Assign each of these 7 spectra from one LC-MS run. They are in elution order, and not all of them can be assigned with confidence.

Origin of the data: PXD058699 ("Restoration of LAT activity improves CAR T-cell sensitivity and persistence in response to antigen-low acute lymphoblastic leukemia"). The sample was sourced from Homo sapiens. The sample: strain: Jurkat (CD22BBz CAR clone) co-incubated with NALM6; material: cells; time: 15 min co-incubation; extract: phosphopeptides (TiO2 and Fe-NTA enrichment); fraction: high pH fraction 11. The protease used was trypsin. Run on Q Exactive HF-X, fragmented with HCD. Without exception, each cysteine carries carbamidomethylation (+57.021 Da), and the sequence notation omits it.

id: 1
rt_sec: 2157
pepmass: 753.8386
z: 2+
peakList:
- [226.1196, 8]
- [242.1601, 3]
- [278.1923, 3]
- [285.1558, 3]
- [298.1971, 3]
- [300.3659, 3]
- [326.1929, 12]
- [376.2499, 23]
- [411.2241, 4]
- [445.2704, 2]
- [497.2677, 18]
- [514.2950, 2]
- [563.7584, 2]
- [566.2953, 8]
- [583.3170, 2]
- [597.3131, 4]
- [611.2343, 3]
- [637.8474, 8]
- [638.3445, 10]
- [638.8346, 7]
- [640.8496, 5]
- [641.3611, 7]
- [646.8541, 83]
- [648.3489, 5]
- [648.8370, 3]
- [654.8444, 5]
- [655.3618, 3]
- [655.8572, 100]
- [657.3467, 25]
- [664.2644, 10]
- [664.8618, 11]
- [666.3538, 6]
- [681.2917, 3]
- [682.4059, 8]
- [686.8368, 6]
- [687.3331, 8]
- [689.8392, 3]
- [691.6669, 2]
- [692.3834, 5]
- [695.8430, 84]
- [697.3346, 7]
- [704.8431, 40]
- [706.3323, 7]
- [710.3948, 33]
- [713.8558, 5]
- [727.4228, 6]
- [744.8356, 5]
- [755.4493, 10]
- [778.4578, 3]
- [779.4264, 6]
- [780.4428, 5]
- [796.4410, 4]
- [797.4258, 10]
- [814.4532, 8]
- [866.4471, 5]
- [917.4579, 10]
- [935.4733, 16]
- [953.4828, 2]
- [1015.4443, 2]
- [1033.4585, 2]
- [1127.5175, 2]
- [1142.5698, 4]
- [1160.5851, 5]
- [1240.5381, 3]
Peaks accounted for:
y3 +PQK(+4) 376.25
b2 +R(+6)Y 326.19
b5 +PSS 597.31
b6 +I 710.39
b7 +S 797.43
y4-H3PO4 445.27
y11-NH3^2 664.26
b6-H2O 692.38
b8-H3PO4 866.45
a2 298.20
precursor-H3PO4^2 704.84
precursor-H2O^2 744.84
Sequence: R(+6)YPSSISS(ph)S(ph)PQK(+4) (0.95)
Theoretical neutral mass: 1505.6562 Da; Stretches of unproven order: R1-Y2, P3-S5, P10-K12

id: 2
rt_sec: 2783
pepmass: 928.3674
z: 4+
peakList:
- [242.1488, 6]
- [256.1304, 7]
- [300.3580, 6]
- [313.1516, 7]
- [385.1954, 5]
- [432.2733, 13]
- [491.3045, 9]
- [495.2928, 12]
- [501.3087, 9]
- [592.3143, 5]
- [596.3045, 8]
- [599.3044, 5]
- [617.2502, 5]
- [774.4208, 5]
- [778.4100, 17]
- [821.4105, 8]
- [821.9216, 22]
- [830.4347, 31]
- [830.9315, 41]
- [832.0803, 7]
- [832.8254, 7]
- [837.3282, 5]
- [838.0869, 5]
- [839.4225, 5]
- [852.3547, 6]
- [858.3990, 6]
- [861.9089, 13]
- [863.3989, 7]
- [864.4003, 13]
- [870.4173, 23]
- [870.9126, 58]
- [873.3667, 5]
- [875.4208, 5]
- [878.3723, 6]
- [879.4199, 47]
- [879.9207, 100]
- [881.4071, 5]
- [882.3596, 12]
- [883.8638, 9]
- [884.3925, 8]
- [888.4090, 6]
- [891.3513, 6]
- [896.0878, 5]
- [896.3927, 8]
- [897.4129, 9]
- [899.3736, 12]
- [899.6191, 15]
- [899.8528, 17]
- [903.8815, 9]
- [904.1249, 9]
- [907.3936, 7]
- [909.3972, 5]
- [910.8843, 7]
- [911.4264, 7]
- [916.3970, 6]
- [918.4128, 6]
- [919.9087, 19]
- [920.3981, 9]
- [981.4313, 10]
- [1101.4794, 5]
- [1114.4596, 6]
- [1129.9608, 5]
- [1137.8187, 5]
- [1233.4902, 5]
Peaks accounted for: nothing assigned
Sequence: no confident match

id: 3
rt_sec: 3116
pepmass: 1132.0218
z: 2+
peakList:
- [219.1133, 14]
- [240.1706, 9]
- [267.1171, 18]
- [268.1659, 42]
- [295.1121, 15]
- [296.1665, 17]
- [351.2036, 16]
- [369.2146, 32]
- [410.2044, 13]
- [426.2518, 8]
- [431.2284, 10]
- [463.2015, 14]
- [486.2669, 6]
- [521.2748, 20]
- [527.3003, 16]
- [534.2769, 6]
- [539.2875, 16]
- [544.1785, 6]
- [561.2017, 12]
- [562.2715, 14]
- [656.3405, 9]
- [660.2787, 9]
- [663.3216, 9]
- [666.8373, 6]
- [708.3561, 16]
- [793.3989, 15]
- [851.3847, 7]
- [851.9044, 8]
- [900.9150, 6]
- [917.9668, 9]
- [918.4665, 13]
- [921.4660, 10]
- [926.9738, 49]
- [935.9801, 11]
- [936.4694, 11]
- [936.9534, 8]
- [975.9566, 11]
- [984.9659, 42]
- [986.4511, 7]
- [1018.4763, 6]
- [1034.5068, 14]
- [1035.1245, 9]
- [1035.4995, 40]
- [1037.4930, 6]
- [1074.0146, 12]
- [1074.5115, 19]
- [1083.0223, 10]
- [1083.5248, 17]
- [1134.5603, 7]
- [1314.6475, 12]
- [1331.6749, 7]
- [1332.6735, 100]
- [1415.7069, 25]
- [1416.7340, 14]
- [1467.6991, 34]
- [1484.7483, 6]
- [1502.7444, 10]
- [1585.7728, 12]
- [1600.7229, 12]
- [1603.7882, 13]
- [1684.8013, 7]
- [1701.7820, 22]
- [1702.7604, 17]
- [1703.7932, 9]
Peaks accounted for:
y4 426.25
y5 +T 527.30
y6 +E 656.34
y7 +H 793.40
y8 +Q 921.47
y9 +N 1035.50
y10 +V 1134.56
y12 +PT 1332.67
y12^2 666.84
y14 +ST(ph) 1600.72
y15 +T 1701.78
y15^2 851.38
y16^2 +V 900.92
y18^2 +PA 984.97
b2 +YM 295.11
b4 +PA 463.20
b5 +V 562.27
b6 +T 663.32
y9-NH3 1018.48
y12-H2O 1314.65
y13-H3PO4 1415.71
y13-H3PO4^2 708.36
y14-H3PO4 1502.74
y15-H3PO4 1603.79
y18-H3PO4^2 935.98
y18-H2O^2 975.96
a2 267.12
a5 534.28
precursor-H3PO4^2 1083.02
int PAV 268.17
int PAVT 369.21
precursor-H3PO4^2 13C 1083.52
Sequence: YMPAVTST(ph)PTVNQHETSTSK(+4) (0.98)
Theoretical neutral mass: 2262.0177 Da; Stretches of unproven order: Y1-M2, P3-A4, S7-T8, P9-T10, S17-K20

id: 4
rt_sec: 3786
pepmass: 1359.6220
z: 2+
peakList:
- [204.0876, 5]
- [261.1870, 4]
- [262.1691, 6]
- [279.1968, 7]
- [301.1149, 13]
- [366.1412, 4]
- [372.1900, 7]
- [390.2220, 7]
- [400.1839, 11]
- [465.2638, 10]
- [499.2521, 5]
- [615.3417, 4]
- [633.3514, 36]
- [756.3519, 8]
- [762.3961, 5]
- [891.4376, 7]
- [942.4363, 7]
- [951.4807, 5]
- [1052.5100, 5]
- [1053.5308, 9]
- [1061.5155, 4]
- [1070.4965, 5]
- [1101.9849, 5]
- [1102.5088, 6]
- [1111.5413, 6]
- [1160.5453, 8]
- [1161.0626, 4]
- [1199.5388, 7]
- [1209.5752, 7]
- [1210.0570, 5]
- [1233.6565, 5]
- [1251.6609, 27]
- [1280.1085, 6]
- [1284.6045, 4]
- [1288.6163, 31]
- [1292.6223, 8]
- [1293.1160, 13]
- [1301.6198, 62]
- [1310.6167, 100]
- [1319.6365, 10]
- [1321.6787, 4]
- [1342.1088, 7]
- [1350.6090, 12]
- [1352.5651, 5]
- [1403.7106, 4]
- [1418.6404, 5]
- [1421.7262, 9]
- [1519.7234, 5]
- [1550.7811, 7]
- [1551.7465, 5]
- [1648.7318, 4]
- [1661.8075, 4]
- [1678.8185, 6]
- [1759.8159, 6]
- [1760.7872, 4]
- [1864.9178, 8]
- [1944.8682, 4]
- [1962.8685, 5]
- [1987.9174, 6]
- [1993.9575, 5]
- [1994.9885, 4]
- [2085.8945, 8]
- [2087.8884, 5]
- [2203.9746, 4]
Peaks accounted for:
y2 +QK(+4) 279.20
y4 +GE 465.26
y6 +PA 633.35
y7 +E 762.40
y8 +E 891.44
y11 +PTR(+6) 1251.66
y12 +S(ph) 1418.64
y13 +T 1519.72
y14 +E 1648.73
y16 +WQ 1962.87
y20^2 1209.58
b3 +GQD 301.11
b4 +V 400.18
b5 +V 499.25
b7 +QE 756.35
b8 +W 942.44
b9 +Q 1070.50
b10 +E 1199.54
b17 2085.89
y2-H2O 261.19
y2-NH3 262.17
y6-H2O 615.34
y11-H2O 1233.66
y13-H3PO4 1421.73
y14-H3PO4 1550.78
y15-H3PO4 1678.82
y16-H3PO4 1864.92
y16-H2O 1944.87
y17-H3PO4 1993.96
y18-H3PO4^2 1061.52
y18-NH3^2 1101.98
b17-H3PO4 1987.92
a4 372.19
precursor-H3PO4^2 1310.62
precursor-H2O^2 1350.61
Sequence: GQDVVQEWQETS(ph)PTR(+6)EEPAGEQK(+4) (0.95)
Theoretical neutral mass: 2717.2215 Da; Stretches of unproven order: G1-D3, Q6-E7, P13-R15, P18-A19, G20-E21, Q22-K23

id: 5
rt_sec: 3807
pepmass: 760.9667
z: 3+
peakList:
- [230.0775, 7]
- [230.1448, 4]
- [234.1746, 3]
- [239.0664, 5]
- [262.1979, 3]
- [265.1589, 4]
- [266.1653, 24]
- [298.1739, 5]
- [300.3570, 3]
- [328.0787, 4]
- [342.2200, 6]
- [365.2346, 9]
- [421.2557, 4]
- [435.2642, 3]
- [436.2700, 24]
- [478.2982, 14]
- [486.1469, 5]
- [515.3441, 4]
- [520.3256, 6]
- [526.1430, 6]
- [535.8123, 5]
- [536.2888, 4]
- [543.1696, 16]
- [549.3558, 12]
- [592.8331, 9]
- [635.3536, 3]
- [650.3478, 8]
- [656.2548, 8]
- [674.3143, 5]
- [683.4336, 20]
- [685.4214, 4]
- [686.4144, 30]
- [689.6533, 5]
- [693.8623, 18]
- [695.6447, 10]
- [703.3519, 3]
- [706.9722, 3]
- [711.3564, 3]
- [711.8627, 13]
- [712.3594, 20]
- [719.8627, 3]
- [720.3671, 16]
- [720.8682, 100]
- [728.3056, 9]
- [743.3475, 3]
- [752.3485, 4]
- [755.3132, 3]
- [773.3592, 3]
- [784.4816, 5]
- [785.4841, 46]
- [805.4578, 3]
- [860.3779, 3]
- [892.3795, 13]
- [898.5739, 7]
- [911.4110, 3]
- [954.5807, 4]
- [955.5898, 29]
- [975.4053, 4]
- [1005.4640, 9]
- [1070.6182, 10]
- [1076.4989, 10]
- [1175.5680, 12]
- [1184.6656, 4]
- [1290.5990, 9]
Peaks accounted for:
y2 +M(ox)K(+4) 298.17
y6 773.36
y7 +S 860.38
y8 +D 975.41
b2 +R(+6)V 262.20
y2-CH4SO 234.17
y8-CH4SO 911.41
precursor-H3PO4^3 728.31
Sequence: R(+6)VSS(ph)DEEHT(ph)VDSCISDM(ox)K(+4) (0.25); R(+6)VS(ph)SDEEHT(ph)VDSCISDM(ox)K(+4) (0.25); R(+6)VS(ph)S(ph)DEEHTVDSCISDM(ox)K(+4) (0.10); something unlisted (0.40)
The fragments leave the site open.

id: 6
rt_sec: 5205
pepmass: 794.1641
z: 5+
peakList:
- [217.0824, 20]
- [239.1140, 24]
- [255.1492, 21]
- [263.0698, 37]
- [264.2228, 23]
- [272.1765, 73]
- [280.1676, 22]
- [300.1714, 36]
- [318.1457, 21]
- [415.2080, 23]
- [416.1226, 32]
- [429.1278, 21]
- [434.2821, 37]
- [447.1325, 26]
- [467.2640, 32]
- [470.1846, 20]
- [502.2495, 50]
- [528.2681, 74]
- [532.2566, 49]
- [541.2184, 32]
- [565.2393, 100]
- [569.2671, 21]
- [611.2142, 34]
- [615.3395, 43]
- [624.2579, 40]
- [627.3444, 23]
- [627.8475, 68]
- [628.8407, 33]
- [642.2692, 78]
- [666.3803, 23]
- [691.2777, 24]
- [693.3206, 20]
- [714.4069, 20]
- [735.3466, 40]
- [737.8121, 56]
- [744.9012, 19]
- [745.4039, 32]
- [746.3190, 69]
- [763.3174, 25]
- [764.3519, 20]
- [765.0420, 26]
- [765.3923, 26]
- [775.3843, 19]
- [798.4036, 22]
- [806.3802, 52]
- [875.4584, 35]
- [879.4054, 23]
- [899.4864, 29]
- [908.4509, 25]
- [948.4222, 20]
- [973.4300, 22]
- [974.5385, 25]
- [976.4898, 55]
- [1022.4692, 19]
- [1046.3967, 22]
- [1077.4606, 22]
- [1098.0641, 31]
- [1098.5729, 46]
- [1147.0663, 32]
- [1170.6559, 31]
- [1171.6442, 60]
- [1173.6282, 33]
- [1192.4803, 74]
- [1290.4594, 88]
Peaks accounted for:
y11^2 666.38
y20^2 1147.07
y20^3 765.04
y24^3 908.45
b2 +TH 239.11
b4 +CA 470.18
b5 +A 541.22
b6 +T 642.27
b11^2 565.24
y20-H3PO4^2 1098.06
b6-H2O 624.26
y20-H3PO4^2 13C 1098.57
Sequence: THCAATPSSSEDTETVSNSSEGR(+6)AS(ph)PHDVLETIFVR(+6) (0.15); THCAATPSSSEDTETVSNS(ph)SEGR(+6)ASPHDVLETIFVR(+6) (0.10); THCAATPSSSEDTETVSNSS(ph)EGR(+6)ASPHDVLETIFVR(+6) (0.10); THCAATPSSSEDTETVS(ph)NSSEGR(+6)ASPHDVLETIFVR(+6) (0.05); something unlisted (0.60)
The fragments leave the site open.

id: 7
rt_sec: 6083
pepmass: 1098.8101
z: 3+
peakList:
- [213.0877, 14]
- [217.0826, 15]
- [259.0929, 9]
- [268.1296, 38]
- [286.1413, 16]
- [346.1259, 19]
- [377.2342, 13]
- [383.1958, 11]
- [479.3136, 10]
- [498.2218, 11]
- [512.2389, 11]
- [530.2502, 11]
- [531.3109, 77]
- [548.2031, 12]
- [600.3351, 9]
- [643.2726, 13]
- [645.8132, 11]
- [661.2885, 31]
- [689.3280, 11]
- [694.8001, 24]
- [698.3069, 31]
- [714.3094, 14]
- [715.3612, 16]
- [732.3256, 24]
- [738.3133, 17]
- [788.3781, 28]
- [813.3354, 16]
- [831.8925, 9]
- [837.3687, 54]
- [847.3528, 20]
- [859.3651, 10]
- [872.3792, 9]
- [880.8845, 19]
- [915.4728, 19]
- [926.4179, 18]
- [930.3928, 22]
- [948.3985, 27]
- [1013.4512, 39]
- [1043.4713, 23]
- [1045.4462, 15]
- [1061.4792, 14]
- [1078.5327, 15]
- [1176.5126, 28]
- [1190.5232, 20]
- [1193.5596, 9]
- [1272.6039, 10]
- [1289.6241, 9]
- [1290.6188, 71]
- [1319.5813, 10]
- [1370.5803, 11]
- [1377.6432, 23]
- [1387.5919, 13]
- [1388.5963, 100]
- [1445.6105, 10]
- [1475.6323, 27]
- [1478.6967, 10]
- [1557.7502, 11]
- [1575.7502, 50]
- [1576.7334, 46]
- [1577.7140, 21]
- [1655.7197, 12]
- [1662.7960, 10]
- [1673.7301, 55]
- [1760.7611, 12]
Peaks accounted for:
y3 +PEK(+4) 377.23
y5 +PG 531.31
y6 +S(ph) 698.31
y7 +D 813.34
y8 +L 926.42
y9 +S 1013.45
y10 +Y 1176.51
y12 +PD 1388.60
y12^2 694.80
y13 +S 1475.63
y13^2 738.31
y15 +PT 1673.73
y15^2 837.37
y16 +S 1760.76
y16^2 880.88
b5 530.25
b6 +M 661.29
b7 +A 732.33
b8 +D 847.35
b9 +T 948.40
b10 +L 1061.48
b11 +E 1190.52
b12 +E 1319.58
y6-H3PO4 600.34
y7-H3PO4 715.36
y9-H3PO4 915.47
y9-H2O^2 498.22
y10-H3PO4 1078.53
y11-H3PO4 1193.56
y12-H3PO4 1290.62
y12-H2O 1370.58
y12-H3PO4^2 645.81
y13-H3PO4 1377.64
y13-H3PO4^2 689.33
y14-H3PO4 1478.70
y15-H3PO4 1575.75
y15-H2O 1655.72
y15-H3PO4^2 788.38
y16-H3PO4 1662.80
y16-H3PO4^2 831.89
y16-NH3^2 872.38
b4-H2O 383.20
b5-H2O 512.24
b6-H2O 643.27
b7-H2O 714.31
b9-H2O 930.39
b10-H2O 1043.47
b14-H2O 1445.61
int PD 213.09
int SE 217.08
int EE 259.09
int SPT-H2O 268.13
int SPT 286.14
int SEE 346.13
Sequence: ALSEEMADTLEEGSASPTSPDYSLDS(ph)PGPEK(+4) (0.99)
Theoretical neutral mass: 3293.3996 Da; Stretches of unproven order: A1-E5, G13-A15, P17-T18, P20-D21, P27-G28, P29-K31